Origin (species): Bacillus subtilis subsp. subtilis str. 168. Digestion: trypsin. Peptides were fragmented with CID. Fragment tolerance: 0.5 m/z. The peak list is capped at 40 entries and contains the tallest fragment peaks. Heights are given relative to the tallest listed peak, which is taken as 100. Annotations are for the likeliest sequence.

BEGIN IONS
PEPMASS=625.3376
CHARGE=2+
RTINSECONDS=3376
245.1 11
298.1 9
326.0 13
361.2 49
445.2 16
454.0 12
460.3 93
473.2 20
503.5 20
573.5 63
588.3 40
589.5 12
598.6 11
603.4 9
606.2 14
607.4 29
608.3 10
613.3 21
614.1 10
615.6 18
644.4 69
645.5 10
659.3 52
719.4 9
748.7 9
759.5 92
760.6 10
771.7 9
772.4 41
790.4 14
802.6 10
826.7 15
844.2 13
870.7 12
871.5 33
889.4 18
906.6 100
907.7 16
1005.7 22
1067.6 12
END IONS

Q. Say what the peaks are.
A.
m/z 361.2: y3
m/z 460.3: y4
m/z 573.5: y5
m/z 644.4: y6
m/z 759.5: y7
m/z 906.6: y8
m/z 454.0: y8(2+)
m/z 1005.7: y9
m/z 503.5: y9(2+)
m/z 245.1: b2
m/z 606.2: b5
m/z 790.4: b7
m/z 889.4: b8
m/z 473.2: b4-H2O
m/z 588.3: b5-H2O
m/z 659.3: b6-H2O
m/z 772.4: b7-H2O
m/z 645.5: y6 M+1
m/z 760.6: y7 M+1
m/z 907.7: y8 M+1

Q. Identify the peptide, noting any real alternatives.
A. EDVFDAIVTLK
Chance of being right: 99%

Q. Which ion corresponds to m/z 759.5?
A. Ion: y7. m/z: 759.5. Corresponds to the last 7 residues (DAIVTLK), charge 1+.

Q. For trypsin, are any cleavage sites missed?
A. No, none.

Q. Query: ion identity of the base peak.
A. The ion at m/z 906.6 is y8, corresponding to the last 8 residues (FDAIVTLK), charge 1+.